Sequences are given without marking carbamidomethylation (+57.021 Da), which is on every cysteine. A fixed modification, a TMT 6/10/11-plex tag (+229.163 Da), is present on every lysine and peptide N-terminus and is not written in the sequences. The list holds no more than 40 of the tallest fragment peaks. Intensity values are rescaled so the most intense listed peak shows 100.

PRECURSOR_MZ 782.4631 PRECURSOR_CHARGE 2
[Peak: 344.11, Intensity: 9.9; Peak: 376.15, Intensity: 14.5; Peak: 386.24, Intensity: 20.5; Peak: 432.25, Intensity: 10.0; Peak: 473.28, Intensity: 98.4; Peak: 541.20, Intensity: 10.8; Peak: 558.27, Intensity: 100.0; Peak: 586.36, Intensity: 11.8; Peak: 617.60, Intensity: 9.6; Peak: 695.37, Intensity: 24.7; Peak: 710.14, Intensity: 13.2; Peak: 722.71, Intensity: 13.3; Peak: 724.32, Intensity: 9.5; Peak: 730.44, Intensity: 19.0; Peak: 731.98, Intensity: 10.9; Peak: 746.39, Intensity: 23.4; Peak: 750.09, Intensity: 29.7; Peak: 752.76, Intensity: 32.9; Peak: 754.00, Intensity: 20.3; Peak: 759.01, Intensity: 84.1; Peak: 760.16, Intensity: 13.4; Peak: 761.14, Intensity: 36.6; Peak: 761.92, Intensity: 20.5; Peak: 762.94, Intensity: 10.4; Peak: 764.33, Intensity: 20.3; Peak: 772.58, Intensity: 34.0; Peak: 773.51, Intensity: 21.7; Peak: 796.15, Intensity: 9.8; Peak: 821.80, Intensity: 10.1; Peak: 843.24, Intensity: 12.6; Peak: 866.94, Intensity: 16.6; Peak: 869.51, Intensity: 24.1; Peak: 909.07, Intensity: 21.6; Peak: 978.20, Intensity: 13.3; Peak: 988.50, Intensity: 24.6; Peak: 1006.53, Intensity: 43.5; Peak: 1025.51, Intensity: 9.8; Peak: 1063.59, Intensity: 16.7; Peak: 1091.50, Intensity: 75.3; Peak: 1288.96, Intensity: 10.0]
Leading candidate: RGDHPWIPK
Assignment confidence: 99%
Formula: C67[13C]8H116N18[15N]2O16
Error: +1.9 ppm
Cleavages seen: 7 of 8
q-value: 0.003
Source protein: Microtubule-associated protein 6 (MAP6, Q96JE9)
Location: 168-176
Species: Homo sapiens
Residues the ladder does not order: G2-D3
Peaks accounted for: {"376.15": "y1", "473.28": "y2", "586.36": "y3", "772.58": "y4", "869.51": "y5", "1006.53": "y6", "386.24": "b1", "558.27": "b3", "695.37": "b4", "1091.50": "b7", "988.50": "y6-H2O", "541.20": "b3-NH3", "1063.59": "a7"}

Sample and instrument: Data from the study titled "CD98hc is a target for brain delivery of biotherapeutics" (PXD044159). Sample source (organism): Homo sapiens. The proteins were cleaved with trypsin. The peptide ions were fragmented by CID; the mass spectrometer was Orbitrap Fusion. Low-resolution MS/MS; allow 0.5 m/z on fragment masses.